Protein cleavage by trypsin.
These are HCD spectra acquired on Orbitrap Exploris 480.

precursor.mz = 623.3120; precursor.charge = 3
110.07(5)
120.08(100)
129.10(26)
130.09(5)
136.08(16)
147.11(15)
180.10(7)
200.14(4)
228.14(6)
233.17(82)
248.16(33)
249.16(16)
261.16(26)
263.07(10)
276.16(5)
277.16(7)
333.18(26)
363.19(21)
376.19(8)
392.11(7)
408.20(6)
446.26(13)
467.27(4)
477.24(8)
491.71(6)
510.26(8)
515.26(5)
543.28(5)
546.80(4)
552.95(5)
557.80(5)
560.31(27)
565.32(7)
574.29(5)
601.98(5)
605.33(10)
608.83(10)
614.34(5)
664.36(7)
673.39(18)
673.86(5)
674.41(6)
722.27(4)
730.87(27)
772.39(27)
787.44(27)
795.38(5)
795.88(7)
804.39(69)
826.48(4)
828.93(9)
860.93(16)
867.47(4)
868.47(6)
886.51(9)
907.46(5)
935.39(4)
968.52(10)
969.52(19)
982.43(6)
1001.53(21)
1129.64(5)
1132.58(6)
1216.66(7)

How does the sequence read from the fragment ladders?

The precursor m/z of 623.3120 at charge 3+ translates to a neutral mass of 1866.914 Da.

The y ladder begins at 19.018 (water plus a proton) and is read from the C-terminus:
y1 147.11: +128.09 = K
y2 276.16: +129.05 = E
y3 333.18: +57.02 = G
y4 446.26: +113.08 = L/I
y5 560.31: +114.05 = N
y6 673.39: +113.08 = L/I
y7 787.44: +114.05 = N
y8 886.51: +99.07 = V
y9 1001.53: +115.02 = D
y11 1216.66: +215.13 = a gap that may be K + S (this step gives no order)
Subtracting the last y ion from MH+: 651.26 = an unresolved gap

b ladder as read from the N-terminus, with a proton (1.007) as the base:
b2 261.16: +260.15 = a gap that may be F + L/I (this step gives no order)
b3 408.20: +147.04 = M(+15.99)
b ion 982.43: +574.23 = an unresolved gap

Given the precursor mass, the b ion at 408.20 and the y ion at 1216.66 break bonds that are 244.07 apart: a gap that may be D + E, or M(+15.99) + P (this step gives no order)

Reading, N- to C-terminus: {260.15}M[Oxidation]{244.07}{215.13}DVNLNLGEK (unresolved stretches are given as masses). Read L as L or I.

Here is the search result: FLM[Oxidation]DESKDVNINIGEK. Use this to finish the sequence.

FL accounts for the 260.15 gap (calc. 260.152).
DE accounts for the 244.07 gap (calc. 244.070).
SK accounts for the 215.13 gap (calc. 215.127).
Total: 1866.903 Da calculated, 1866.914 Da from the precursor.

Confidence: 0.99
Ion assignments: {"147.11": "y1 +K", "276.16": "y2 +E", "333.18": "y3 +G", "446.26": "y4 +I", "560.31": "y5 +N", "673.39": "y6 +I", "787.44": "y7 +N", "886.51": "y8 +V", "1001.53": "y9 +D", "565.32": "y10^2 +K", "1216.66": "y11 +S", "608.83": "y11^2", "730.87": "y13^2 +DE", "804.39": "y14^2 +M[Oxidation]", "860.93": "y15^2 +L", "574.29": "y15^3", "261.16": "b2 +FL", "408.20": "b3 +M[Oxidation]", "982.43": "b8", "491.71": "b8^2", "129.10": "y1-18", "130.09": "y1-17", "543.28": "y5-17", "664.36": "y12-18^2", "772.39": "y14-64^2", "795.38": "y14-18^2", "795.88": "y14-17^2", "828.93": "y15-64^2", "233.17": "a2", "601.98": "precursor-64^3", "200.14": "int(NI-28)", "228.14": "int(NI)", "263.07": "int(M[Oxidation]D)", "392.11": "int(M[Oxidation]DE)", "120.08": "immonium F"}